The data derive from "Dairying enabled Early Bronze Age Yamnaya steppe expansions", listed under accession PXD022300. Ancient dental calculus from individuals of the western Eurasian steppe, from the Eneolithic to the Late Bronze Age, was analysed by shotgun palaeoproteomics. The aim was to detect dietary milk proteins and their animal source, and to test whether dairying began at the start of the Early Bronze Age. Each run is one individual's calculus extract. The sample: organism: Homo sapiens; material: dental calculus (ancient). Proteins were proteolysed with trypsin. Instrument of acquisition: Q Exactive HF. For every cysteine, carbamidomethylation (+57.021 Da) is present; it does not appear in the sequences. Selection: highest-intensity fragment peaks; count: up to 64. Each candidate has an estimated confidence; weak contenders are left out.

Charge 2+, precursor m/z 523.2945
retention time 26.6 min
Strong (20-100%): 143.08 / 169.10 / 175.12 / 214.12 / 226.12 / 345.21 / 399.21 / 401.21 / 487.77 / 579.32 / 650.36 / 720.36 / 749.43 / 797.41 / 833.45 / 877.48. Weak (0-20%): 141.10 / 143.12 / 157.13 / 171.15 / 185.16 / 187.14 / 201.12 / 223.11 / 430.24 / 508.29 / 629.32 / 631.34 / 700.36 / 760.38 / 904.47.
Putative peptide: APQVAAAYVR
Confidence: 99%
Other contenders: none
Modified residues: none | Formula: C47H76N14O13 | Monoisotopic mass: 1044.5716 Da | Explained intensity: 59% | Cleavages seen: 7 of 9 | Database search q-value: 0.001 | Measured neutral mass: 1044.574 Da | Order not shown by the fragments: A7-V9
Interpreted peaks: y1 at 175.12, y4 at 508.29, y5 at 579.32, y6 at 650.36, y7 at 749.43, y8 at 877.48, y9++ at 487.77, b2 at 169.10, a2 at 141.10, internal AA at 143.08, internal AAA at 214.12, internal PQ at 226.12